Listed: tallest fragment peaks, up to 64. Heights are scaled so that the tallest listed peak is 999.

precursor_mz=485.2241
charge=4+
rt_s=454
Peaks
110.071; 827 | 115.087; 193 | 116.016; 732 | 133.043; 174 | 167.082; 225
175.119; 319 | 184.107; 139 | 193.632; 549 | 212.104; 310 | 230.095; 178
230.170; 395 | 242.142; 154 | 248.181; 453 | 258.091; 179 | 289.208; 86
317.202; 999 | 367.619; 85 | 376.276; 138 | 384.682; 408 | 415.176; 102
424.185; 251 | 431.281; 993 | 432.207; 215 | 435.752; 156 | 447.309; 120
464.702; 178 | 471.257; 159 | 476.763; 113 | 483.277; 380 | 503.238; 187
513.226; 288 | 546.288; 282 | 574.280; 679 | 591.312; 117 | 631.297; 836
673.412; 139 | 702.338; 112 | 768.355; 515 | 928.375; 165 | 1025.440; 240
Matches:
  [TMT6plex]-SPC[Carbamidomethyl]QPNPC[Carbamidomethyl]HGAAPC[Carbamidomethyl]R, very strong
Modified residues: a TMT 6/10/11-plex tag on the N-terminus, carbamidomethylation on C3, carbamidomethylation on C8 and carbamidomethylation on C14 | Calculated monoisotopic mass: 1936.8657 Da | Mass error: +0.8 ppm | Share of listed intensity explained: 61% | Bond coverage: 10 of 14 | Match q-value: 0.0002 | Organism: Homo sapiens | Order not shown by the fragments: P2-C3, P5-N6, G10-A11, P13-C14
Ion assignments: y1 = 175.119; y3 = 432.207; y4 = 503.238; y6 = 631.297; y7 = 768.355; y7²⁺ = 384.682; y8 = 928.375; y8²⁺ = 464.702; y9 = 1025.440; y9²⁺ = 513.226; b1 = 317.202; b3 = 574.280; b4 = 702.338; y3-NH3 = 415.176; a1 = 289.208; a3 = 546.288; internal PN-CO = 184.107; internal PN = 212.104; internal PC[Carbamidomethyl]-CO = 230.095; internal PC[Carbamidomethyl] = 258.091; imm. H = 110.071; imm. C(cam) = 133.043; whole tag = 230.170

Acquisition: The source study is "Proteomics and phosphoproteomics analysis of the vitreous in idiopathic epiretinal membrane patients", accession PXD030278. Organism: Homo sapiens. Recorded for this sample: material: vitreous humor. Enzymatic digestion was performed using trypsin. Mass spectrometer Orbitrap Exploris 480, fragmentation HCD.